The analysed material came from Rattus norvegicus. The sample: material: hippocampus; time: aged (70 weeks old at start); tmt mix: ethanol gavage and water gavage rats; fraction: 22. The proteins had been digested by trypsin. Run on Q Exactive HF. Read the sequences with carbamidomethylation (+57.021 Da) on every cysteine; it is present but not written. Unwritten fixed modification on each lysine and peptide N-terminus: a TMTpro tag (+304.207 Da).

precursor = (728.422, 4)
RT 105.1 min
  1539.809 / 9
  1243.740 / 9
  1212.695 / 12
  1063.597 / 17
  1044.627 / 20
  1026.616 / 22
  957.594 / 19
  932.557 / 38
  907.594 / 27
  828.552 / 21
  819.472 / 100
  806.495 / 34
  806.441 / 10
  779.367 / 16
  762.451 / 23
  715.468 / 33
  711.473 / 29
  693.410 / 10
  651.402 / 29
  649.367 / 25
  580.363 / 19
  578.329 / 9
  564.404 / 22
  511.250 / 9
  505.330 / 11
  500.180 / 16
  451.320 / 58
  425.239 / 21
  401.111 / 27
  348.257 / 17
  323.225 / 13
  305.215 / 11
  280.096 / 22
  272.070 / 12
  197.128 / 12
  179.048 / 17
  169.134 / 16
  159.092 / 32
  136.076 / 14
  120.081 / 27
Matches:
1) VTPLLESWALSQVAGM[+15.9949]PVFLK (prob. 0.90)
Modified residues: oxidation on M16 | Molecular formula: C124[13C]14H222N26[15N]4O35S | Calculated monoisotopic mass: 2909.6586 Da | Bonds covered: 9 of 20 | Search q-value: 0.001
Matched peaks: 120.08 (immonium F), 159.09 (immonium W), 305.22 (whole tag), 451.32 (y1), 505.33 (b2), 564.40 (y2), 711.47 (y3), 715.47 (b4), 828.55 (b5), 907.59 (y5), 957.59 (b6), 1026.62 (b7-H2O), 1044.63 (b7), 1212.70 (b8-H2O)